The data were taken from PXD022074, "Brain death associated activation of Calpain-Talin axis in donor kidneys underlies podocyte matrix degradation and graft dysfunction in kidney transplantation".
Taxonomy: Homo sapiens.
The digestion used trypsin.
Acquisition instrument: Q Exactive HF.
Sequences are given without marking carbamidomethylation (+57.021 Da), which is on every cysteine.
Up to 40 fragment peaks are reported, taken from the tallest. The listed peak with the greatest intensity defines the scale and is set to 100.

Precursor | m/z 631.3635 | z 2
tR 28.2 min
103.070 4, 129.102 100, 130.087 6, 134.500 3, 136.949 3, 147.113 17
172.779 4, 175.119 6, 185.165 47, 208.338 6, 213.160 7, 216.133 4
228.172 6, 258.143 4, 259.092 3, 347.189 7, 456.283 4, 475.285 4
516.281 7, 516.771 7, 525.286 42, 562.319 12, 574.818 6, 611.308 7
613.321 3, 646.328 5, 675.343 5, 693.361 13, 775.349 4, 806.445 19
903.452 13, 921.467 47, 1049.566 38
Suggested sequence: IVKDLMSKAEK (prob. 99%)
Modifications: none; Molecular formula: C55H100N14O17S; Monoisotopic mass: 1260.7112 Da; Precursor mass error: +1.0 ppm; Explained intensity: 90%; Bonds covered: 9 of 10; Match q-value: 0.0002; Taxon: Homo sapiens
Peak assignments:
147.113 → y1
347.189 → y3
475.285 → y4
562.319 → y5
693.361 → y6
806.445 → y7
921.467 → y8
1049.566 → y9
525.286 → y9++
574.818 → y10++
213.160 → b2
456.283 → b4
129.102 → y1-H2O
130.087 → y1-NH3
258.143 → y2-H2O
675.343 → y6-H2O
903.452 → y8-H2O
516.281 → y9-H2O++
516.771 → y9-NH3++
185.165 → a2
216.133 → SK internal
228.172 → VK internal